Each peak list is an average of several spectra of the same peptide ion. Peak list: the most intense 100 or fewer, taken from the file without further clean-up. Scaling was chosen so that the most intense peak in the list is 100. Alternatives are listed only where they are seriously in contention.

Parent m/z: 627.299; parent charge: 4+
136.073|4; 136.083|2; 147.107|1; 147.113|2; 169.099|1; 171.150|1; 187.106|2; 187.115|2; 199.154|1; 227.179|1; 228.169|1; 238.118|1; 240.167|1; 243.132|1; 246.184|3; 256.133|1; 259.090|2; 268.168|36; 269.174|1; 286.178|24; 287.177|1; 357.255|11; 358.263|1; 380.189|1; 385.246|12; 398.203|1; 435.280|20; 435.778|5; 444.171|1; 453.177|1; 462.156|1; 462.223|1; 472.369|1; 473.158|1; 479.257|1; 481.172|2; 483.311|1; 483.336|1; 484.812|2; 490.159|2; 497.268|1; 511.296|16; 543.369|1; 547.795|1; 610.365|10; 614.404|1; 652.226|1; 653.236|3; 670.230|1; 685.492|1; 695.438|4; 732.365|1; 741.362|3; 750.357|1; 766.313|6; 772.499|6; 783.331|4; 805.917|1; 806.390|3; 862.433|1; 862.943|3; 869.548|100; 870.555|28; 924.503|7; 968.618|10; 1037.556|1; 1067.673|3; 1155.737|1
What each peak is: 147.113 = y1 +K, 246.184 = y2 +V, 695.438 = y6, 924.503 = y8 +ND, 1037.556 = y9 +L, 547.795 = y10++ +G, 741.362 = y13++ +EEE, 805.917 = y14++ +E, 862.433 = y15++ +I, 670.230 = b6, 783.331 = b7 +L, 228.169 = y2-H2O, 732.365 = y13-H2O++, 490.159 = b5-NH3, 652.226 = b6-H2O, 653.236 = b6-NH3, 766.313 = b7-NH3, 136.073 = immonium Y, 862.943 = y15++ isotope
Potential peptides: {"NGYGDYLIEEEEGLNDHNVVVK": "90%"}
PTMs: none
Calculated monoisotopic mass: 2505.1660 Da
Explained intensity: 14%

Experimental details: The sample originates from Zea mays. Frag. method: CID.